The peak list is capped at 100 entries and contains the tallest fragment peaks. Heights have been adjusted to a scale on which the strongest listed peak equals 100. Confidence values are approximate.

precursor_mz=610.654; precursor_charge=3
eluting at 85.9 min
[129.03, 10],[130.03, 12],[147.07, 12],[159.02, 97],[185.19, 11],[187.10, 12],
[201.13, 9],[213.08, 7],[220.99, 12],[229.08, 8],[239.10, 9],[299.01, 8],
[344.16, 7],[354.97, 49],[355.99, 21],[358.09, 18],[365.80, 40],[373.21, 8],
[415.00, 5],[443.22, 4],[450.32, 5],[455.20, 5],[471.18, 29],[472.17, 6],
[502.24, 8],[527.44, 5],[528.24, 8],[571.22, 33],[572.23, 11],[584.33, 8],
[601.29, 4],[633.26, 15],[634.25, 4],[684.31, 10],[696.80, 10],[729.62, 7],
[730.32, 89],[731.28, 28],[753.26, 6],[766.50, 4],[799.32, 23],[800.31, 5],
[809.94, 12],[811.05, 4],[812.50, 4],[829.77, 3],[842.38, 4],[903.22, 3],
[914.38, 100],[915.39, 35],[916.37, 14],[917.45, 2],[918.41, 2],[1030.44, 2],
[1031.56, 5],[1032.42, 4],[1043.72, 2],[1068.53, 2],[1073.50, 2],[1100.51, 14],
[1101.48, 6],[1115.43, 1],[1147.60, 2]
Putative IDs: {"VRSLDLDDWPMELIK": "near certain"}
Mods: none
Molecular formula: C82H132N20O25S
Taxon: Mus musculus
Precursor neutral mass: 1828.940 Da
Matched peaks:
b8	914.38
W immonium	159.02
y6	730.32
y6^2	365.80
b8 isotope	915.39
b5	571.22
y6 isotope	731.28
b7	799.32
y5	633.26
b9	1100.51
y1-NH3	130.03
y1	147.07
y3^2	187.10
b5 isotope	572.23
b6	684.31
y1-H2O or b2^2	129.03
b2-NH3	239.10
y3	373.21
y4	502.24
b4^2	229.08
b9 isotope	1101.48
y8	1031.56
b7 isotope	800.31
y5 isotope	634.25
y8 isotope	1032.42
b14^2	842.38

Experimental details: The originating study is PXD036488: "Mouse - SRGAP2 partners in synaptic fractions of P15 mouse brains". Organism of origin: Mus musculus. Recorded for this sample: strain: Swiss; material: brain synaptic membrane fraction; time: postnatal day 15; extract: co-immunoprecipitation, on-bead tryptic digest. The digestion used trypsin. MS/MS on Orbitrap Fusion, fragmentation by HCD. Expect fragment mass errors of up to 0.5 m/z.